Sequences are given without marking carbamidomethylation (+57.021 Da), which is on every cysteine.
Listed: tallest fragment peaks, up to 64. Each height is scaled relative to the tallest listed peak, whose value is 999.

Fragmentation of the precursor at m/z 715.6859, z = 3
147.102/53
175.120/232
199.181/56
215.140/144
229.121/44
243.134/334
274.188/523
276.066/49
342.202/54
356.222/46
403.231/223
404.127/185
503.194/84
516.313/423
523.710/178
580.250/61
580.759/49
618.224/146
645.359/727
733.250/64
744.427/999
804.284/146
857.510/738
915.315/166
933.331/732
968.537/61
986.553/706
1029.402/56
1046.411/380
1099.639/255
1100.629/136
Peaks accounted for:
175.120	y1
274.188	y2
403.231	y3
516.313	y4
645.359	y5
744.427	y6
857.510	y7
986.553	y8
1099.639	y9
276.066	b2
404.127	b3
503.194	b4
618.224	b5
733.250	b6
804.284	b7
933.331	b8
1046.411	b9
968.537	y8-H2O
915.315	b8-H2O
215.140	int(EL-CO)
229.121	int(VE)
243.134	int(EL)
342.202	int(ELV)
356.222	int(ELL)
Best candidate: CDQVDDAELLELVELEVR (99%)
PTMs: only the fixed ones
Chemical formula: C90H149N23O35S
Theoretical neutral mass: 2144.0307 Da
Error: +2.4 ppm
Intensity explained: 93%
Bond coverage: 16 of 17
Source protein: Elongation factor Tu (tuf1, Q2YM08)
Protein's organism: Brucella abortus
Stretches of unproven order: C1-D2

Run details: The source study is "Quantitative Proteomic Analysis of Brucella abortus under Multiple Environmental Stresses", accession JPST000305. The origin of the sample is Brucella abortus. Recorded for this sample: strain: 104-M; material: cells. Protease for the digest: trypsin. The data come from Q Exactive.